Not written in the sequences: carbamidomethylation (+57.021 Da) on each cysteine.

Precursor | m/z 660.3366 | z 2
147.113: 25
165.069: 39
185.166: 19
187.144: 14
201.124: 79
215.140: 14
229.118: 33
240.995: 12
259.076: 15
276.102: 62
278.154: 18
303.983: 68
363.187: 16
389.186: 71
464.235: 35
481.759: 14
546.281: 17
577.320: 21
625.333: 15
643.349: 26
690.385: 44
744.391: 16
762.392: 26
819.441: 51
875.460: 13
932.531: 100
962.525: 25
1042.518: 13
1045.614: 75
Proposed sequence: DLESLHSFIMK
Match probability: 0.99
Modifications: none | Monoisotopic mass: 1318.6591 Da | Intensity explained: 29% | Cleavages seen: 6 of 10 | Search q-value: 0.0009 | Protein match: Thioredoxin domain-containing protein 5 (txndc5, F1R184) | Residues: 387-397 | Species: Danio rerio | Measured neutral mass: 1318.659 Da | Residues the ladder does not order: D1-L2, S4-L5, S7-I9
Assigned peaks: 147.113 (y_1) | 201.124 (a_2) | 229.118 (b_2) | 278.154 (y_2) | 481.759 (y_8²⁺) | 546.281 (y_9²⁺) | 625.333 (y_5) | 744.391 (y_6-H2O) | 762.392 (y_6) | 962.525 (y_8) | 1042.518 (b_9)

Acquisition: organism=Danio rerio. Outer segments isolated from dissected retinae, sucrose gradient enrichment, iST kit digestion (trypsin), iRT spike-in; nanoLC C18 (M-Class) on Q Exactive HF-X, DDA top20 HCD, label-free quantification. Conditions of this sample: material: photoreceptor outer segments (retina); genotype: bbs1 knockout; time: adult, 5 months; extract: sucrose gradient enriched outer segments. Digested with trypsin. Which fragmentation method? HCD.